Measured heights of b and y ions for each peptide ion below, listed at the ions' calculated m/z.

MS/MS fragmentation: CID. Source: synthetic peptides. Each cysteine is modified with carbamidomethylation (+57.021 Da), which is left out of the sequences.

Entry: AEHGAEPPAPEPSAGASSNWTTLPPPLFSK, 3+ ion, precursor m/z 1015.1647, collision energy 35
466.204 (10) [b5]
591.350 (10) [y5]
595.247 (80) [b6]
688.403 (30) [y6]
735.336 (30) [b16++]
778.852 (20) [b17++]
785.456 (839) [y7]
787.914 (50) [y14++]
822.368 (10) [b18++]
860.390 (70) [b9]
879.390 (40) [b19++]
898.540 (70) [y8]
972.430 (160) [b20++]
979.505 (110) [y19++]
999.587 (60) [y9]
1022.953 (10) [b21++]
1073.477 (90) [b22++]
1086.485 (60) [b11]
1092.552 (100) [y21++]
1100.635 (90) [y10]
1130.019 (999) [b23++]
1178.546 (30) [b24++]
1225.124 (180) [y24++]
1286.714 (30) [y11]
1332.141 (30) [b27++]
1341.607 (10) [b14]
1400.757 (10) [y12]
1405.675 (30) [b28++]
1449.191 (20) [b29++]
1574.821 (10) [y14]

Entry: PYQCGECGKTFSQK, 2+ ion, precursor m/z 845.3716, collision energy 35
261.123 (118) [b2]
275.171 (44) [y2]
362.203 (294) [y3]
389.182 (411) [b3]
478.237 (29) [y8++]
509.272 (338) [y4]
540.716 (44) [b9++]
549.213 (118) [b4]
571.269 (59) [y10++]
606.234 (59) [b5]
610.320 (646) [y5]
651.284 (59) [y11++]
664.774 (44) [b11++]
708.290 (73) [b12++]
715.314 (500) [y12++]
735.277 (500) [b6]
738.414 (103) [y6]
772.319 (191) [b13++]
795.436 (455) [y7]
796.845 (896) [y13++]
895.307 (279) [b7]
952.329 (88) [b8]
955.467 (705) [y8]
1080.424 (676) [b9]
1084.509 (162) [y9]
1141.531 (779) [y10]
1181.471 (176) [b10]
1301.561 (999) [y11]
1328.540 (397) [b11]
1415.572 (250) [b12]
1429.620 (88) [y12]
1543.630 (44) [b13]

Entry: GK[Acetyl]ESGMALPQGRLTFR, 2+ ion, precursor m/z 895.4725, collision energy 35
322.187 (30) [y2]
357.177 (60) [b3]
408.700 (10) [b8++]
423.235 (30) [y3]
444.209 (10) [b4]
487.780 (80) [y8++]
501.230 (20) [b5]
521.255 (10) [b10++]
536.319 (100) [y4]
544.322 (100) [y9++]
549.766 (10) [b11++]
579.841 (70) [y10++]
627.817 (30) [b12++]
632.271 (50) [b6]
645.361 (60) [y11++]
673.872 (110) [y12++]
684.359 (10) [b13++]
692.420 (30) [y5]
703.308 (90) [b7]
717.388 (999) [y13++]
734.882 (20) [b14++]
749.442 (70) [y6]
781.909 (150) [y14++]
808.417 (10) [b15++]
816.392 (70) [b8]
866.962 (170) [y15++]
877.500 (679) [y7]
913.445 (40) [b9]
974.553 (200) [y8]
1041.503 (20) [b10]
1087.637 (50) [y9]
1098.525 (60) [b11]
1158.674 (30) [y10]
1254.626 (80) [b12]
1367.710 (50) [b13]
1433.768 (10) [y13]
1468.758 (60) [b14]
1615.826 (180) [b15]

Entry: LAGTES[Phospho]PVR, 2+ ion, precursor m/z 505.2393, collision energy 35
175.119 (130) [y1]
185.128 (370) [b2]
242.150 (50) [b3]
269.623 (410) [y4++]
274.187 (20) [y2]
343.198 (120) [b4]
371.240 (270) [y3]
384.668 (70) [y6++]
413.179 (310) [y7++]
448.697 (310) [y8++]
472.240 (160) [b5]
538.238 (190) [y4]
639.239 (30) [b6]
667.281 (230) [y5]
736.291 (20) [b7]
768.329 (130) [y6]
825.350 (999) [y7]
835.360 (50) [b8]
896.387 (110) [y8]

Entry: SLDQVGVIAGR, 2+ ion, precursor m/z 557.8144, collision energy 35
175.119 (135) [y1]
201.123 (58) [b2]
232.140 (96) [y2]
303.178 (230) [y3]
316.150 (58) [b3]
336.214 (58) [y7++]
400.243 (38) [y8++]
416.262 (500) [y4]
444.209 (173) [b4]
457.756 (154) [y9++]
514.298 (115) [y10++]
515.330 (269) [y5]
543.277 (403) [b5]
572.352 (999) [y6]
600.299 (58) [b6]
671.420 (327) [y7]
699.367 (230) [b7]
799.478 (135) [y8]
812.451 (154) [b8]
883.488 (115) [b9]
914.505 (230) [y9]
940.510 (77) [b10]